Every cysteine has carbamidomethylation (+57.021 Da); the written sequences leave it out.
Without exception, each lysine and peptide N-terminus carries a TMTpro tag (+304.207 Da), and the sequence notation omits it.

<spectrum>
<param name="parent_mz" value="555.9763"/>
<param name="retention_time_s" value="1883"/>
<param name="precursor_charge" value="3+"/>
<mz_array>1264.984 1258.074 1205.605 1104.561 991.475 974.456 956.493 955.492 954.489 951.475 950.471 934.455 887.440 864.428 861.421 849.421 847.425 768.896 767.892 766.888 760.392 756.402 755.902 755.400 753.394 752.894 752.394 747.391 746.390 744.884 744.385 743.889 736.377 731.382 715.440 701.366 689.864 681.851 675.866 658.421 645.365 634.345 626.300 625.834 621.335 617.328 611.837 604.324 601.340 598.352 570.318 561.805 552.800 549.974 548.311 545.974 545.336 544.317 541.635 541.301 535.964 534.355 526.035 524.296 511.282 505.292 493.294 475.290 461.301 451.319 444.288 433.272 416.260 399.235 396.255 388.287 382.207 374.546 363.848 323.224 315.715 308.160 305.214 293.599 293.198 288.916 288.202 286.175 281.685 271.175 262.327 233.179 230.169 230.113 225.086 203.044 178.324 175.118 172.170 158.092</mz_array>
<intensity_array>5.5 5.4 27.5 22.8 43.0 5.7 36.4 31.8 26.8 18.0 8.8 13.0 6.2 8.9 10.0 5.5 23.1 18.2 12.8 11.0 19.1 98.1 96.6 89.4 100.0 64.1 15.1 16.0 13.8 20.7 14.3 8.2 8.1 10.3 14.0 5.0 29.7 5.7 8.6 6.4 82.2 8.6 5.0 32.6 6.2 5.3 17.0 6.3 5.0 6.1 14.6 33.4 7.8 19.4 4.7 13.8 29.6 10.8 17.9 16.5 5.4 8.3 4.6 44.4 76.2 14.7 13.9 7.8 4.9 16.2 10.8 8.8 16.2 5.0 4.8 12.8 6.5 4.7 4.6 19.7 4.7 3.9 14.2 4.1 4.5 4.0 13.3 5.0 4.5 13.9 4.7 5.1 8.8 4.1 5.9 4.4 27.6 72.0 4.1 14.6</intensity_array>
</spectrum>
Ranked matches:
  RTLGSSDTQQLR | high
Modifications: only the fixed ones; Theoretical neutral mass: 1664.9130 Da; Precursor mass error: -3.6 ppm; Intensity explained: 35%; Bonds covered: 11 of 11; Protein match: BUD13 homolog (BUD13, Q9BRD0); Protein positions: 254-265; Neutral mass: 1664.907 Da; Residues whose order the peaks leave open: none
Peak assignments:
- 645.365: y5
- 511.282: b7^2
- 175.118: y1
- 991.475: y9
- 561.805: b8^2
- 625.834: b9^2
- 689.864: b10^2
- 545.336: b2-17
- 1205.605: y11
- 847.425: y7
- 1104.561: y10
- 549.974: precursor-18^3
- 760.392: y6
- 416.260: y3
- 158.092: y1-17
- 305.214: intact tag
- 715.440: b4-17
- 271.175: y2-17
- 288.202: y2
- 934.455: y8
- 544.317: y4
- 552.800: b8-18^2
- 658.421: b3-17
- 974.456: y9-17
- 399.235: y3-17
- 281.685: b2^2

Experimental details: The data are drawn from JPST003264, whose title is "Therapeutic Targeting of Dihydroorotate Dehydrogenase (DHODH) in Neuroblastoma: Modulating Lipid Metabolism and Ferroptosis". The biological material was derived from Homo sapiens. Sample conditions: strain: SK-N-BE(2)C; material: cells; medium: DMEM with 10% fetal bovine serum; mixed conditions: Regorafenib vs DMSO vehicle, DHODH shRNA knockdown vs LacZ control; fraction: fraction 7. Proteolysis: trypsin. How were the spectra acquired? On Orbitrap Fusion Lumos, using HCD.